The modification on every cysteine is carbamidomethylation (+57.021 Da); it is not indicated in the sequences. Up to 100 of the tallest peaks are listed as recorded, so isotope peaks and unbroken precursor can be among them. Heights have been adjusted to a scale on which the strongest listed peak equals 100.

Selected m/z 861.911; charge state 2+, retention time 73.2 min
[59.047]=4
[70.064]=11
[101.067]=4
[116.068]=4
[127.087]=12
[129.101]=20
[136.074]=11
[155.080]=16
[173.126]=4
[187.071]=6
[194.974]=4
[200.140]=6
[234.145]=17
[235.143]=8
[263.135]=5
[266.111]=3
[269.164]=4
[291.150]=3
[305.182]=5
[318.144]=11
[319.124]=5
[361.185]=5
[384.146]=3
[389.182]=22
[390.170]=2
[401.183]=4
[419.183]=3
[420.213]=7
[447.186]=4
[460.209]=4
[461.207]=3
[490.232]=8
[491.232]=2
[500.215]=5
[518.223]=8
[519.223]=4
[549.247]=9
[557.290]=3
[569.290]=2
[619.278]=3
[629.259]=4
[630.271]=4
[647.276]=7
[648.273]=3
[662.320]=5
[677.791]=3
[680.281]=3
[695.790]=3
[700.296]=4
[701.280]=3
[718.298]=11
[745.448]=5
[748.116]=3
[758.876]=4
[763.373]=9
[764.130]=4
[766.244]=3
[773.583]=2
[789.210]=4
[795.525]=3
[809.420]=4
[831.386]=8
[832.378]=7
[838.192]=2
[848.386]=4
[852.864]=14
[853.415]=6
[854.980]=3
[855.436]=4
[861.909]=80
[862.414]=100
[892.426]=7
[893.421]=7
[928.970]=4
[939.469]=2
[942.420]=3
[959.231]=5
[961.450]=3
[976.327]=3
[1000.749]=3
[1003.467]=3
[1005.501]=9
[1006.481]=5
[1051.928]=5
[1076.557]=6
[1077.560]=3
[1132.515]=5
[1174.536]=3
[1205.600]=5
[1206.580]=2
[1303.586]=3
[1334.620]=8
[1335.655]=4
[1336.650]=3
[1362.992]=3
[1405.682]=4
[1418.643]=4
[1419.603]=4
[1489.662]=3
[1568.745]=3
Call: GPYAEEAIETLEDAKS
Confidence: 99%
Alternative assignments: -
Modifications: none
Formula: C74H115N17O30
Bond coverage: 12 of 15
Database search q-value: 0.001
Source protein: HEAT repeat domain-containing protein (HFX_1018, I3R3C6)
Position in protein: 86-101
Taxon: Haloferax mediterranei
Termini: one end was not made by the enzyme
Residues whose order the peaks leave open: G1-P2, T10-L11, K15-S16
Marked peaks:
862.414,p 2+ iso1
861.909,p 2+
389.182,b4
234.145,y2
155.080,b2
127.087,a2
718.298,b7
136.074,immonium Y
318.144,b3
70.064,immonium P
763.373,y7
549.247,y5
1005.501,y9
831.386,b8
490.232,a5
518.223,b5
1334.620,y12
420.213,y4
892.426,y8
647.276,b6
1076.557,y10
187.071,int DA
200.140,int AK
361.185,a4
500.215,b5-H2O
305.182,y3
1205.600,y11
1418.643,b13
629.259,b6-H2O
700.296,b7-H2O
519.223,b5 iso1
1405.682,y13
1568.745,y14
1077.560,y10 iso1
1303.586,b12
942.420,b9-H2O
1489.662,b14
491.232,a5 iso1

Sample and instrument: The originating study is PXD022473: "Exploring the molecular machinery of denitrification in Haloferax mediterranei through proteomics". Derived from Haloferax mediterranei ATCC 33500. Sample details: strain: R-4 (ATCC 33500); material: membrane fraction (detergent micelles); genotype: wild type; treatment: anaerobic with 50 mM nitrate (denitrifying); time: 6 days anaerobic incubation; medium: 20% salt water with 0.5% yeast extract; extract: Triton X-100 solubilised membrane proteins; method: reversed-phase peptide LC, positive ESI QTOF, Auto MS/MS. The digest was prepared with trypsin. Spectra were acquired by CID fragmentation.